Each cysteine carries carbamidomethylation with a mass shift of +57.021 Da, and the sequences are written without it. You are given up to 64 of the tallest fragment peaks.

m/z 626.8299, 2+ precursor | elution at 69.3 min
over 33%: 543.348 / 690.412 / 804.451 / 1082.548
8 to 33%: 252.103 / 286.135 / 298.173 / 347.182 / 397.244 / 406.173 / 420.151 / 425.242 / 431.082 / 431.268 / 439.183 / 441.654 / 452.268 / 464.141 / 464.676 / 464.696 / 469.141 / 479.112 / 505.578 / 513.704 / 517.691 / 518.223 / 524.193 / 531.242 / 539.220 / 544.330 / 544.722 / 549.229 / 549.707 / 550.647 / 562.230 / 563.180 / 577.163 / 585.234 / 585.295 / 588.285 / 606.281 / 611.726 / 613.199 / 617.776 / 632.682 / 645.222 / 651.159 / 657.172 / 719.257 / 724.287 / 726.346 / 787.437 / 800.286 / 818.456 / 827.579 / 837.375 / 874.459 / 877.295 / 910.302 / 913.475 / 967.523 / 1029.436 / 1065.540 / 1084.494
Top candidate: GIDYNFPSLVK (near certain)
Modifications: none; Error: -3.7 ppm; Share of listed intensity explained: 39%; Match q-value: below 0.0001; Protein match: MKI67 FHA domain-interacting nucleolar phosphoprotein (NIFK, Q3SZM1); Residues: 180-190; Taxon: Bos taurus; Order not fixed by the main ion series: G1-I2, P7-K11
Identified fragments: 286.14 = b3 | 298.17 = int. PSL | 397.24 = int. PSLV | 543.35 = y5 | 690.41 = y6 | 787.44 = y7-NH3 | 804.45 = y7 | 967.52 = y8 | 1065.54 = y9-NH3 | 1082.55 = y9

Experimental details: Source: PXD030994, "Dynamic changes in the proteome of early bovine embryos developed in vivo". The sample material stems from Bos taurus. Sample conditions: strain: Holstein (donor dams); material: pooled embryos; setting: developed in vivo; time: blastocyst. Digest: trypsin. MS used: timsTOF Pro.